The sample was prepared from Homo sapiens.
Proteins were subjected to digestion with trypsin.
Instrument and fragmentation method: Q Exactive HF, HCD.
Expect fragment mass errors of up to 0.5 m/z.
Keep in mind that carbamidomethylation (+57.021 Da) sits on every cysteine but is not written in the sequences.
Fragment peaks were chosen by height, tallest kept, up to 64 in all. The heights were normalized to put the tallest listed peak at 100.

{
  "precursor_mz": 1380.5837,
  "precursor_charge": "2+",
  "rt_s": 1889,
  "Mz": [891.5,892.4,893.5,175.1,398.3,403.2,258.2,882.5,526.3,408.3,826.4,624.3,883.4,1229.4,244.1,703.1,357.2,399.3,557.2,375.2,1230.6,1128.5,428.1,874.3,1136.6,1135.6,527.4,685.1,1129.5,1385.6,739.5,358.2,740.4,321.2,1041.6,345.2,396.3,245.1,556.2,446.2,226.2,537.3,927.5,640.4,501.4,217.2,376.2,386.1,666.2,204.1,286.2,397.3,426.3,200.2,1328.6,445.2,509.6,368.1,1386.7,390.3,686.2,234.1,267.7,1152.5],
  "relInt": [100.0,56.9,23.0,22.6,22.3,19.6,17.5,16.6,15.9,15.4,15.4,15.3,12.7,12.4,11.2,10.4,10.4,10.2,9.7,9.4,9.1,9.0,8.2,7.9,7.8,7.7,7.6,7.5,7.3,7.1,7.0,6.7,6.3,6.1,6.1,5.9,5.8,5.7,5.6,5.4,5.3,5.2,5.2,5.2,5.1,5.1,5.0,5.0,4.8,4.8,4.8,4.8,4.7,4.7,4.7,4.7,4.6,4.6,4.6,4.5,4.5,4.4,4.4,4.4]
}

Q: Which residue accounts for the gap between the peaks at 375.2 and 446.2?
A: With a residue mass of 71.0, alanine (A) matches the gap of 71.0.

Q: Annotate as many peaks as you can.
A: y2 +SK at 234.1; y3 +S at 321.2; y4 +S at 408.3; y5 +E at 537.3; y6 +S at 624.3; y7 +D at 739.5; y8 +S at 826.4; y9 +T at 927.5; y10 +N at 1041.6; y11 +S at 1128.5; y13 +VT at 1328.6; y14 +G at 1385.6; b2 +EN at 244.1; b3 +M at 375.2; b4 +A at 446.2; b6 +QE at 703.1; y2-NH3 at 217.2; y4-H2O at 390.3; b2-H2O at 226.2; b3-H2O at 357.2; b4-H2O at 428.1; b5-H2O at 556.2; b5-NH3 at 557.2; y12 or b11-H2O at 1229.4; y11 13C at 1129.5; y14 13C at 1386.7

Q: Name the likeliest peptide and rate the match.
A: ENMAQESSIQEQGVTSNTSDSESSSK, probability 99%